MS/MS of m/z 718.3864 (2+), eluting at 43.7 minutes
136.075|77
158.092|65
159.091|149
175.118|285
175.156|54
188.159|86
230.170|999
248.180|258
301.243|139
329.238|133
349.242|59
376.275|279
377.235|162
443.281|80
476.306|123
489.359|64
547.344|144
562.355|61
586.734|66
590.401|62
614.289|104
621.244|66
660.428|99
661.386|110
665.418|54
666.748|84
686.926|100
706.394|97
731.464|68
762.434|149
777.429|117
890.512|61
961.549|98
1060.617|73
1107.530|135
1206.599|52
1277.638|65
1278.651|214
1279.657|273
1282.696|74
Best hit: (tmt)-VNFATWNQAR (almost certain, 99%)
PTMs: a TMT 6/10/11-plex tag on the N-terminus
Chemical formula: C62[13C]4H99N18[15N]O17
Mass error: +0.8 ppm
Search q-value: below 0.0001
Protein match: General transcription factor IIF subunit 1 (GTF2F1, P35269)
Protein positions: 37-46
Measured neutral mass: 1434.758 Da
Order not shown by the fragments: F3-A4, W6-A9
Marked peaks:
158.092: y1-NH3
159.091: Imm-W
175.118: y1
230.170: cleaved tag
301.243: a1
329.238: b1
443.281: b2
562.355: a3
661.386: b4
762.434: b5
1107.530: y9

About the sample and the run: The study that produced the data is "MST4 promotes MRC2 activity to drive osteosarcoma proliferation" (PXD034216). The sample was taken from Homo sapiens. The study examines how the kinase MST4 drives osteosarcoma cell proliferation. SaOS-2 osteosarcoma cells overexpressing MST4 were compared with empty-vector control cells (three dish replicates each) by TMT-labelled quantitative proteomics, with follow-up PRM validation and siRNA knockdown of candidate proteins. Digestion was done with trypsin. Fragmentation by HCD; spectra measured on Orbitrap Fusion.